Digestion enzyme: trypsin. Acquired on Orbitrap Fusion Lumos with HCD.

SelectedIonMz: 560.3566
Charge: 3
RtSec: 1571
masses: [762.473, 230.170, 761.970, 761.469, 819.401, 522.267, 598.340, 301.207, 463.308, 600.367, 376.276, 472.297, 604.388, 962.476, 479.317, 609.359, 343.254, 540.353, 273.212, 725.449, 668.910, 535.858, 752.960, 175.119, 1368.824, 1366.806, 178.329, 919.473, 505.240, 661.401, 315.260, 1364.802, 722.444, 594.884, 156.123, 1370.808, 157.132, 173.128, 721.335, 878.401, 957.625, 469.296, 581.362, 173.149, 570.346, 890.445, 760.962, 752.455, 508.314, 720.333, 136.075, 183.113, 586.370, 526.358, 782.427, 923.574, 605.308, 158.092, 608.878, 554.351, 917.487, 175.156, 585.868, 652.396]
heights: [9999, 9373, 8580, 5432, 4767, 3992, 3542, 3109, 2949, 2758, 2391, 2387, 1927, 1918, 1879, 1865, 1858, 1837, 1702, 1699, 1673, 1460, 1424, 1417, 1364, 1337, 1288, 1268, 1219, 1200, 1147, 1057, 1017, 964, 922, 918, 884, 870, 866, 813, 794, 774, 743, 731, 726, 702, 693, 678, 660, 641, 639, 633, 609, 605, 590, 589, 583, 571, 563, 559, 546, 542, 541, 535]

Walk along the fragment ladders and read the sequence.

Converting the precursor at m/z 560.3566 (3+) to neutral mass gives 1678.048 Da.

In the y series, reading runs from the C-terminus and begins at water plus a proton (19.018):
y1 376.276: +357.258 = K(+229.16)
y2 463.308: +87.032 = S
y3 600.367: +137.059 = H
y4 957.625: +357.258 = K(+229.16)
From the last y ion up to MH+: 721.43 = an open gap

The b ladder begins at 1.007 (a proton) and is read from the N-terminus:
b1 343.254: +342.247 = L/I with the terminal +229.16
b2 472.297: +129.043 = E
b3 609.359: +137.062 = H
b4 722.444: +113.085 = L/I

[+229.1629]-IEHIK[+229.1629]HSK[+229.1629] matches; calculated mass 1678.050 Da. The masses do not tell L from I, so that choice is not read from the ladders.

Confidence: confident
Assignments:
376.276: y1+
463.308: y2+
600.367: y3+
957.625: y4+
479.317: y4++
535.858: y5++
604.388: y6++
668.910: y7++
343.254: b1+
472.297: b2+
609.359: b3+
722.444: b4+
540.353: b5++
608.878: b6++
652.396: b7++
315.260: a1+
581.362: a3+
554.351: p-H2O+++
230.170: whole tag